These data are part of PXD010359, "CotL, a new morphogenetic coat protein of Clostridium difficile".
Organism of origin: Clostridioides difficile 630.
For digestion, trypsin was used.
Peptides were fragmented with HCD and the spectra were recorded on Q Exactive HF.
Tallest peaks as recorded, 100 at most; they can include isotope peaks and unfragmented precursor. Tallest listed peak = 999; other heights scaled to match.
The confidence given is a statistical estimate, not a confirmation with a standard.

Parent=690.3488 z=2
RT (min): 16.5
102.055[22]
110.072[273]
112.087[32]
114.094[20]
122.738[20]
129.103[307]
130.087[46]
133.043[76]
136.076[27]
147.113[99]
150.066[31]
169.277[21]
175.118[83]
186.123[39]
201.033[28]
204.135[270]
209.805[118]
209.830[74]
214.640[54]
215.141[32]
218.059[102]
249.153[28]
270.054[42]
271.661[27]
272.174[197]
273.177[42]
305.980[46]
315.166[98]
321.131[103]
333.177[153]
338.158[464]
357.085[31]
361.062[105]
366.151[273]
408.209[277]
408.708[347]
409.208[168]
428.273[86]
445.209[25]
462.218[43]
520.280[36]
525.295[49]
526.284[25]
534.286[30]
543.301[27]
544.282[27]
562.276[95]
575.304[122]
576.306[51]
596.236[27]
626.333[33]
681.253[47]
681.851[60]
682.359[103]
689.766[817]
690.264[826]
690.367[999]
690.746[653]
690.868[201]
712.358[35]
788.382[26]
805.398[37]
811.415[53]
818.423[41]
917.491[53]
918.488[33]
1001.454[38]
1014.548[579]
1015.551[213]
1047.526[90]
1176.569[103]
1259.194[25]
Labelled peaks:
102.055	Imm-E
110.072	Imm-H
129.103	y1-H2O
130.087	y1-NH3
147.113	y1
186.123	y2-H2O
204.135	y2
315.166	y3-H2O
333.177	y3
338.158	a4
366.151	b4
462.218	y4
562.276	b6
575.304	y5
576.306	y5+i
788.382	b8-NH3
805.398	b8
818.423	y7
917.491	y8
918.488	y8+i
1014.548	y9
1015.551	y9+i
1047.526	b10
1176.569	b11
Interpretation: GGNHPVKDLEEGK, 0.99
Modifications: none; Molecular formula: C58H94N18O21; Precursor mass error: -0.8 ppm; Explained intensity: 36%; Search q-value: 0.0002; Protein's organism: Clostridioides difficile; Measured neutral mass: 1378.683 Da; Order taken from the database: G1-H4, K7-D8